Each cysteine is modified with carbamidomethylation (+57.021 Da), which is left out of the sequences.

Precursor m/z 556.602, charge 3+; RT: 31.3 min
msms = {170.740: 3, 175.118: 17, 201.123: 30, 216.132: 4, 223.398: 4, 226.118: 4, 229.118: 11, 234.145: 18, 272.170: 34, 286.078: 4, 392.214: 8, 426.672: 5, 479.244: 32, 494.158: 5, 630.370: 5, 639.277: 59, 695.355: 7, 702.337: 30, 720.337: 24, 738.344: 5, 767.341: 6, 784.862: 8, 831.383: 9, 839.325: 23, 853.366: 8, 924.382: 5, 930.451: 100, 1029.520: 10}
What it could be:
1) VELRETSDVCSSASK: 99%
Modifications: only the fixed ones
Share of listed intensity explained: 66%
Bonds covered: 8 of 14
Observed mass: 1666.784 Da
Order taken from the database: L3-S7, S12-A13, S14-K15
Peak annotations:
201.123  a2
216.132  y2-H2O
229.118  b2
234.145  y2
392.214  y4
479.244  y5
639.277  y6
720.337  y13++
738.344  y7
784.862  y14++
853.366  y8
930.451  b8
1029.520  b9

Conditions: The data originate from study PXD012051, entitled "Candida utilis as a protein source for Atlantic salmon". The sample was taken from Salmo salar. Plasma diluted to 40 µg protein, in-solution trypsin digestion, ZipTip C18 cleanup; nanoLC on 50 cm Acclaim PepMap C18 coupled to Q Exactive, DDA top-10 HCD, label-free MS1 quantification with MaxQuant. Conditions of this sample: material: blood plasma. Digestion enzyme: trypsin. Measured on Q Exactive.